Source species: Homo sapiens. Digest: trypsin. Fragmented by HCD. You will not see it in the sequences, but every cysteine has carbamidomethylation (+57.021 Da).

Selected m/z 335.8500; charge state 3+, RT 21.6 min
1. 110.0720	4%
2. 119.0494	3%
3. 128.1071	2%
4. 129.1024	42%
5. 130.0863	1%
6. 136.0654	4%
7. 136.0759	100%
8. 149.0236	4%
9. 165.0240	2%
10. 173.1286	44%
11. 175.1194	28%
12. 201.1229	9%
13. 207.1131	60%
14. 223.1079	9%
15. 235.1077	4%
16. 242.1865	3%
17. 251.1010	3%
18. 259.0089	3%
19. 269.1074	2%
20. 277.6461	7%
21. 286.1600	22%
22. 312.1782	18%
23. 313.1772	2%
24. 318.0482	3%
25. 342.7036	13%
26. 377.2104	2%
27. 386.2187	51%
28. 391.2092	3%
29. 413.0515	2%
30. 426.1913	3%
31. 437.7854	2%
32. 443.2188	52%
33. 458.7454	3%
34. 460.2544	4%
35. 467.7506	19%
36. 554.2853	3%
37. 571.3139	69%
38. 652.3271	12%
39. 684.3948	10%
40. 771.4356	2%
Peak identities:
m/z 175.1194: y1
m/z 312.1782: y2
m/z 443.2188: y3
m/z 571.3139: y4
m/z 286.1600: y4^2
m/z 684.3948: y5
m/z 342.7036: y5^2
m/z 771.4356: y6
m/z 386.2187: y6^2
m/z 467.7506: y7^2
m/z 235.1077: b2
m/z 426.1913: y3-NH3
m/z 554.2853: y4-NH3
m/z 277.6461: y4-NH3^2
m/z 377.2104: y6-H2O^2
m/z 458.7454: y7-H2O^2
m/z 207.1131: a2
m/z 173.1286: int. SL-CO
m/z 201.1229: int. SL
m/z 223.1079: int. YS-CO
m/z 242.1865: int. LK
m/z 251.1010: int. YS
m/z 269.1074: int. MH
m/z 110.0720: imm(H)
m/z 136.0759: imm(Y)
Proposed peptide: AYSLKMHR
Reliability: 90%
Other contenders: nothing close
Mods: none
Formula: C44H72N14O11S
Calculated mass: 1004.5226 Da
Precursor error: +5.6 ppm
Protein match: Zinc finger and BTB domain-containing protein 44 (ZBTB44, Q8NCP5)
Position in protein: 439-446
Neutral mass: 1004.528 Da